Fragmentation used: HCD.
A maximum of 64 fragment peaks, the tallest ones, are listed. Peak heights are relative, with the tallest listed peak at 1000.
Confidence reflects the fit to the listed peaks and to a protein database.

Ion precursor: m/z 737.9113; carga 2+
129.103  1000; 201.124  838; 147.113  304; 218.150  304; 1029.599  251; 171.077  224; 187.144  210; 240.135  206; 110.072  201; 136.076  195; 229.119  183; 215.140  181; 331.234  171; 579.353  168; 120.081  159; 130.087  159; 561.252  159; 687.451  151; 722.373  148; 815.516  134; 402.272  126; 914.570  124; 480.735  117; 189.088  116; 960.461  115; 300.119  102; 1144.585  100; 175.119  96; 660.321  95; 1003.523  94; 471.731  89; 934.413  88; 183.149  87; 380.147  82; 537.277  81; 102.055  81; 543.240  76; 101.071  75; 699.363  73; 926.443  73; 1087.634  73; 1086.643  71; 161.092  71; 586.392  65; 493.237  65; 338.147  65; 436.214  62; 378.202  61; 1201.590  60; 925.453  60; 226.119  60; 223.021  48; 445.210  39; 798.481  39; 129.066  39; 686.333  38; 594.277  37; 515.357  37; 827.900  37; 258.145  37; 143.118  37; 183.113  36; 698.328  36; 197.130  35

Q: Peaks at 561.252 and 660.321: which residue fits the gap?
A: The gap is 99.069, which matches valine (V), residue mass 99.068.

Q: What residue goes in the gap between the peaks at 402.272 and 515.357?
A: With a residue mass of 113.084, leucine or isoleucine (L/I) matches the gap of 113.085.

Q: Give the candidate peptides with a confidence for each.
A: TSEKDVQTALALAK
Estimated probability: 99%
Next best: none found

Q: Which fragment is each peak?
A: 129.103: y1-H2O, 201.124: y2-NH3, 147.113: y1, 218.150: y2, 1029.599: y10, 171.077: b2-H2O, 240.135: internal EK-H2O, 331.234: y3, 579.353: y11++, 130.087: y1-NH3, 561.252: b5, 402.272: y4, 914.570: y9, 480.735: b9++, 189.088: b2, 960.461: b9, 300.119: b3-H2O, 1144.585: b11, 660.321: b6, 471.731: b9-H2O++, 537.277: b10++, 102.055: imm E, 543.240: b5-H2O, 101.071: imm Q, 161.092: a2, 586.392: y6, 436.214: b8-H2O++, 798.481: y8-NH3, 515.357: y5, 258.145: internal EK

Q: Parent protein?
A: 3-hydroxyacyl-CoA dehydrogenase type-2 (HSD17B10, Q99714), residues 66 to 79.

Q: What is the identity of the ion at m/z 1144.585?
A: The peak at m/z 1144.585 comes from b11, that is, the first 11 residues (TSEKDVQTALA), charge 1+.